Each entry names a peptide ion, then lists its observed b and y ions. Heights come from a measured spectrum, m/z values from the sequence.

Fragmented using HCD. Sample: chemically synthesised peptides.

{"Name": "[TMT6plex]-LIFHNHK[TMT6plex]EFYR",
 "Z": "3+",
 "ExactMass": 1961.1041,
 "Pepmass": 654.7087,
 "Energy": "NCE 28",
 "mz_values": [175.119, 338.182, 343.254, 370.736, 427.758, 456.338, 485.251, 496.287, 554.809, 603.407, 611.830, 614.293, 680.360, 739.438, 740.466, 753.894, 810.436, 812.972, 854.509, 971.551, 991.568, 1108.610, 1222.653, 1359.712, 1506.780],
 "intensity_values": [0.970, 0.130, 1.000, 0.130, 0.140, 0.670, 0.340, 0.090, 0.180, 0.700, 0.220, 0.180, 0.280, 0.210, 0.270, 0.410, 0.380, 0.080, 0.250, 0.150, 0.080, 0.230, 0.160, 0.150, 0.080],
 "annotation": ["y1+", "y2+", "b1+", "b4++", "b5++", "b2+", "y3+", "b6++", "y6++", "b3+", "y7++", "y4+", "y8++", "b8++", "b4+", "y9++", "y10++", "b9++", "b5+", "y5+", "b6+", "y6+", "y7+", "y8+", "y9+"]}

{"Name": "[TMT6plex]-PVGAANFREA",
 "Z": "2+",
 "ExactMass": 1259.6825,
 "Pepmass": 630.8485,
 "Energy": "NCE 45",
 "mz_values": [219.098, 327.223, 375.199, 426.291, 483.313, 521.803, 522.267, 554.350, 625.387, 636.310, 707.347, 739.430, 778.384, 835.406, 886.498, 934.474],
 "intensity_values": [0.040, 0.070, 0.190, 0.470, 0.660, 0.060, 0.180, 1.000, 0.660, 0.100, 0.090, 0.670, 0.070, 0.200, 0.120, 0.110],
 "annotation": ["y2+", "b1+", "y3+", "b2+", "b3+", "b8++", "y4+", "b4+", "b5+", "y5+", "y6+", "b6+", "y7+", "y8+", "b7+", "y9+"]}

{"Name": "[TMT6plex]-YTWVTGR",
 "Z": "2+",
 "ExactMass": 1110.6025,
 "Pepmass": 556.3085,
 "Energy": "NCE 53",
 "mz_values": [175.119, 232.140, 333.188, 393.234, 432.257, 494.281, 618.336, 680.361, 719.383],
 "intensity_values": [0.780, 0.200, 0.190, 1.000, 0.090, 0.920, 0.120, 0.180, 0.050],
 "annotation": ["y1+", "y2+", "y3+", "b1+", "y4+", "b2+", "y5+", "b3+", "y6+"]}

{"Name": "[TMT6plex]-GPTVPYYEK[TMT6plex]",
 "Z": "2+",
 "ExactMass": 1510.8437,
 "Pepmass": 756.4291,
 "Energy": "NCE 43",
 "mz_values": [287.192, 376.276, 384.244, 485.292, 505.318, 584.361, 668.382, 681.413, 831.445, 844.477, 928.498, 1007.540, 1027.566, 1136.583, 1225.667],
 "intensity_values": [0.750, 0.640, 0.110, 1.000, 0.270, 0.490, 0.260, 0.010, 0.100, 0.060, 0.640, 0.020, 0.040, 0.020, 0.020],
 "annotation": ["b1+", "y1+", "b2+", "b3+", "y2+", "b4+", "y3+", "b5+", "y4+", "b6+", "y5+", "b7+", "y6+", "b8+", "y8+"]}

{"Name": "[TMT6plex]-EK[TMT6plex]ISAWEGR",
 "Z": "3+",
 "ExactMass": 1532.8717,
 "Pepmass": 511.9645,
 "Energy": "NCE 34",
 "mz_values": [175.119, 232.140, 358.739, 359.213, 361.183, 415.281, 458.797, 494.316, 547.262, 587.355, 588.340, 618.299, 651.877, 680.387, 705.331, 818.416, 987.624],
 "intensity_values": [0.190, 1.000, 0.150, 0.070, 0.020, 0.110, 0.160, 0.480, 0.050, 0.420, 0.170, 0.050, 0.930, 0.220, 0.090, 0.040, 0.010],
 "annotation": ["y1+", "y2+", "b2++", "b1+", "y3+", "b3++", "b4++", "b5++", "y4+", "b6++", "y8++", "y5+", "b7++", "b8++", "y6+", "y7+", "b5+"]}